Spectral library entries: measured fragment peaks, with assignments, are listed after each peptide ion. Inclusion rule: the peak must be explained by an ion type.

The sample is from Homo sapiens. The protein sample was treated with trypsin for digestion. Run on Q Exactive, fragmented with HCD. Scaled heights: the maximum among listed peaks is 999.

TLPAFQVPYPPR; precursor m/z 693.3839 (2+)
{101.071, 201} = immonium Q
{120.081, 494} = immonium F
{136.076, 260} = immonium Y
{141.102, 279} = int(PA-CO)
{158.092, 48} = y1-NH3
{169.097, 523} = int(PA)
{175.119, 256} = y1
{183.148, 84} = int(LP-CO)
{187.144, 706} = a2
{197.128, 62} = b2-H2O
{200.140, 59} = int(QV-CO)
{211.144, 61} = int(LP)
{215.139, 189} = b2
{228.134, 64} = int(QV)
{261.123, 30} = int(PY)
{276.133, 188} = int(FQ)
{316.165, 143} = int(PAF)
{347.170, 60} = int(AFQ)
{352.197, 150} = y3-NH3
{369.223, 164} = y3
{444.223, 352} = int(PAFQ)
{543.293, 133} = int(PAFQV)
{629.340, 999} = y5
{728.410, 246} = y6
{839.437, 52} = y7-NH3
{856.468, 208} = y7
{1003.534, 254} = y8
{1074.573, 157} = y9
{1171.623, 379} = y10
Certainty: confident

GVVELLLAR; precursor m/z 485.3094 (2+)
{72.081, 390} = immonium V
{84.045, 114} = immonium E-H2O
{86.097, 999} = immonium L/I
{102.055, 88} = immonium E
{112.087, 32} = immonium R-NH3
{129.102, 278} = a2
{157.097, 63} = b2
{158.092, 33} = y1-NH3
{175.119, 156} = y1
{185.128, 14} = int(LA)
{199.180, 88} = int(LL-CO)
{201.123, 46} = int(VE-CO)
{215.139, 45} = int(EL-CO)
{227.175, 37} = int(LL)
{229.119, 46} = int(VE)
{243.133, 17} = int(EL)
{246.157, 16} = y2
{342.211, 14} = y3-NH3
{359.240, 37} = y3
{472.324, 48} = y4
{585.403, 79} = y5
{714.448, 89} = y6
{813.511, 30} = y7
Certainty: confident